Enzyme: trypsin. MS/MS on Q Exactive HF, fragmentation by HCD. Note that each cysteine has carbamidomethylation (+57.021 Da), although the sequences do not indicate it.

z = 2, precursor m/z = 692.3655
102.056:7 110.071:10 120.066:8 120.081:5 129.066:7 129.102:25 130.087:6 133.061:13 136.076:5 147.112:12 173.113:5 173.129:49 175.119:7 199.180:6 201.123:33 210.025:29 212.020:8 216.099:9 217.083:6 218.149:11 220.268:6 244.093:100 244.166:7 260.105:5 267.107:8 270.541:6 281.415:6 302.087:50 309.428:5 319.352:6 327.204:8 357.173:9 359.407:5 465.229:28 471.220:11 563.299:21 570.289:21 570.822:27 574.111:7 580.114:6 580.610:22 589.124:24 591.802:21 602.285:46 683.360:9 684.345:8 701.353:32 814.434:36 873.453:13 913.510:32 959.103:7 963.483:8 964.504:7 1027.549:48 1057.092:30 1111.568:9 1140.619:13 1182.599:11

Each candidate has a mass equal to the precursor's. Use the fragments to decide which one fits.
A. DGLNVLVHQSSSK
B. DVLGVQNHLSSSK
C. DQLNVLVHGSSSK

Option C: DQLNVLVHGSSSK.

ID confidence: 99%
Fragment ions: 110.071 imm. H; 129.102 y1-H2O; 130.087 y1-NH3; 147.112 y1; 216.099 a2; 244.093 b2; 327.204 int LNV; 357.173 b3; 465.229 y5; 471.220 b4; 570.289 b5; 570.822 y11(2+); 602.285 y6; 683.360 b6; 701.353 y7; 814.434 y8; 913.510 y9; 1027.549 y10; 1140.619 y11